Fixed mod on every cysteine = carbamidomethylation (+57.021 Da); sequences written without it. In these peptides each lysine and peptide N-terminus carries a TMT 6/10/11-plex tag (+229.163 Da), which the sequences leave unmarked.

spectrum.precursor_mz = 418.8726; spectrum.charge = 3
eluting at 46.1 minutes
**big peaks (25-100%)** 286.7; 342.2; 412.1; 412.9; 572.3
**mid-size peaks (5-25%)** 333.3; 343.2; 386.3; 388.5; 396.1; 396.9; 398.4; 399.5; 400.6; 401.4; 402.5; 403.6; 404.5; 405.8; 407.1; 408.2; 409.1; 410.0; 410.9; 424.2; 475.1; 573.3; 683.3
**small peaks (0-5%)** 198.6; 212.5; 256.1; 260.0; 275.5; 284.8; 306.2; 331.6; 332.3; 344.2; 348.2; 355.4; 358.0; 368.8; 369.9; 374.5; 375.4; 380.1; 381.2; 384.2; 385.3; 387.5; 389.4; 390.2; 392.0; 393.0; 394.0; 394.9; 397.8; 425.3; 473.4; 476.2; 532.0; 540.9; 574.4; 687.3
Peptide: GHSGDPGNER - very high, 99%
Molecular formula: C47[13C]4H80N17[15N]O19 | Monoisotopic mass: 1253.5952 Da | Share of listed intensity explained: 47% | Cleavages seen: 3 of 9 | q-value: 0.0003
Marked peaks:
572.3,y5
286.7,y5++
687.3,y6 +D
424.2,b2 +GH
683.3,b5 +SGD
342.2,b5++
333.3,b5-H2O++
412.9,p-H2O+++
425.3,b2 isotope
573.3,y5 isotope

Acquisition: The sample was taken from Synechococcus elongatus PCC 7942 = FACHB-805. Sample details: strain: PCC 7942; time: dawn; extract: insoluble pellet fraction. Digestion protease: trypsin. How were the spectra acquired? On Orbitrap Fusion Lumos, using CID. Expect fragment mass errors of up to 0.5 m/z.